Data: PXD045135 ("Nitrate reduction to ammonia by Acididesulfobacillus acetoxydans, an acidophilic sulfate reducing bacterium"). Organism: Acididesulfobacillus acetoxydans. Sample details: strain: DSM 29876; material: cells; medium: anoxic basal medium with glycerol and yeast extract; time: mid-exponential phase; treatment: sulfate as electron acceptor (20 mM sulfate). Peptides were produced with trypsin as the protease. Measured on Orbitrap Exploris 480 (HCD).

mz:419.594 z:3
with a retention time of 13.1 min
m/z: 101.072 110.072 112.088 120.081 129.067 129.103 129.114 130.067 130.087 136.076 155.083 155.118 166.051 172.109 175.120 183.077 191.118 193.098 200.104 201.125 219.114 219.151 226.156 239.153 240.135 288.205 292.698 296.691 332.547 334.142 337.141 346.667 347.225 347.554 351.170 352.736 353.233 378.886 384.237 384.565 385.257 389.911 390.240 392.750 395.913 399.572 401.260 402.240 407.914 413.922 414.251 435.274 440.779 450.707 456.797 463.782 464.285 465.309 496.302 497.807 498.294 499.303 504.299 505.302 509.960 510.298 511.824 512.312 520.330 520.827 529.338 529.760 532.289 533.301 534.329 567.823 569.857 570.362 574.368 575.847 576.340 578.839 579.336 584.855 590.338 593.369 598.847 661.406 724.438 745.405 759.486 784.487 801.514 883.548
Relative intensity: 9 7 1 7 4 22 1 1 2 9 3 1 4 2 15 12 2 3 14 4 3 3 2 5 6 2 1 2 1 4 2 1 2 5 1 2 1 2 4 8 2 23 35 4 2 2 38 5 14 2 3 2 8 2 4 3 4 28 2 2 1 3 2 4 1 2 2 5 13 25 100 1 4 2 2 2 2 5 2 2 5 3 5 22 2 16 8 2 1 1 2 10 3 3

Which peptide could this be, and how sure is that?
- AQQKPLRFLR | firm, 99%

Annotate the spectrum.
{"imm. Q": 101.072, "imm. R-17": 112.088, "imm. F": 120.081, "imm. R": 129.114, "a2": 172.109, "y1": 175.120, "b2-17": 183.077, "b2": 200.104, "internal KP": 226.156, "y2": 288.205, "y5^2": 352.736, "y6-17^2": 392.750, "y9^3": 395.913, "y6^2": 401.260, "parent-17^3": 413.922, "y3": 435.274, "y7-17^2": 456.797, "y7^2": 465.309, "y8-17^2": 520.827, "y8^2": 529.338, "y9-17^2": 584.855, "y9^2": 593.369, "y6-17": 784.487, "y6": 801.514}